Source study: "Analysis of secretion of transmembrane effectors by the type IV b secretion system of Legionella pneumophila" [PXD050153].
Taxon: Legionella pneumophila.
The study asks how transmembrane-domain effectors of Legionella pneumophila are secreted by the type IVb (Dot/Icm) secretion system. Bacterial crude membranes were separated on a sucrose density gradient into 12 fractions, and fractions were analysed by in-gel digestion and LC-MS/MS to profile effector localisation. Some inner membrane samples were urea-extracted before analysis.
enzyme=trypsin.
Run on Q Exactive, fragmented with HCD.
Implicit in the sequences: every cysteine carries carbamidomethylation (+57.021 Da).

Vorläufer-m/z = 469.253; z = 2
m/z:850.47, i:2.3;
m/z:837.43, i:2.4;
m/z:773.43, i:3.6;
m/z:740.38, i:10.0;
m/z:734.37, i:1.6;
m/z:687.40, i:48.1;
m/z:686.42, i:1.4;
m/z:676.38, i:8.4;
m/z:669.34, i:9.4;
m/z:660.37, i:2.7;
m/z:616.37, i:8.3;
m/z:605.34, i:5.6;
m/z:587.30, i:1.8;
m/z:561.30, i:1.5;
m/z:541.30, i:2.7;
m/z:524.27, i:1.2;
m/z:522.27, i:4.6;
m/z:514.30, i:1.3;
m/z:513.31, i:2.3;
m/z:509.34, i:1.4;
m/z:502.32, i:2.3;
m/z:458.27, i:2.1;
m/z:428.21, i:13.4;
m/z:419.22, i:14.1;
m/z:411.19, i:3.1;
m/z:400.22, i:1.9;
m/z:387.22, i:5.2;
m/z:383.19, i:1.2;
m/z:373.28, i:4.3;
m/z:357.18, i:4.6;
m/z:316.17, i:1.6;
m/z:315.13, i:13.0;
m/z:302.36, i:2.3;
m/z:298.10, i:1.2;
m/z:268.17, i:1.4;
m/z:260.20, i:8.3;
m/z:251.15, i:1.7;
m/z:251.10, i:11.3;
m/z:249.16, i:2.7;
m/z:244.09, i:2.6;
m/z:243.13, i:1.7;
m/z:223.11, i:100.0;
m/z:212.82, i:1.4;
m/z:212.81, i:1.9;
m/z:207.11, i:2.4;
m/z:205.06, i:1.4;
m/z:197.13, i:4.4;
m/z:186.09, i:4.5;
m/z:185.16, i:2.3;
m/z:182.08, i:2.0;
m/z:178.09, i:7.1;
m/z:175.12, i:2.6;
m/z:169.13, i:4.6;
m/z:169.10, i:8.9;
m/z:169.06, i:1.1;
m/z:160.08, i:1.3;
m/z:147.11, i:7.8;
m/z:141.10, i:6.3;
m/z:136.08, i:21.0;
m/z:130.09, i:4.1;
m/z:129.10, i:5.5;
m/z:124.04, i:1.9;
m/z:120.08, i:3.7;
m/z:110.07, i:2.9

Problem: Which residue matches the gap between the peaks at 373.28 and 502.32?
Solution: Gap of 129.04 observed, consistent with residue mass 129.04 for glutamate (E).

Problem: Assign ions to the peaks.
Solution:
y1-H2O	129.10
y1-NH3	130.09
immonium Y	136.08
y1	147.11
int(AN)	186.09
a2	223.11
int(EL)	243.13
int(NE)	244.09
b2	251.10
y2	260.20
int(ANE)	315.13
int(NEL)	357.18
y3	373.28
int(ANEL)	428.21
y4	502.32
y5	616.37
y6	687.40
y7	850.47

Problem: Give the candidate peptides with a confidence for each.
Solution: SYANELIK - 0.99

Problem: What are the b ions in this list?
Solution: b2.

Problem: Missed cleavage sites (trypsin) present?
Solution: No, none.

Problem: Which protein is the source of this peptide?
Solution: Ancillary SecYEG translocon subunit (C3928_07775, A0A2S6EZQ6), residues 74 to 81 (other genes whose proteins hold it: 3).

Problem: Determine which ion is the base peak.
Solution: It is a2 at m/z 223.11: the first 2 residues (SY), charge 1+, minus CO.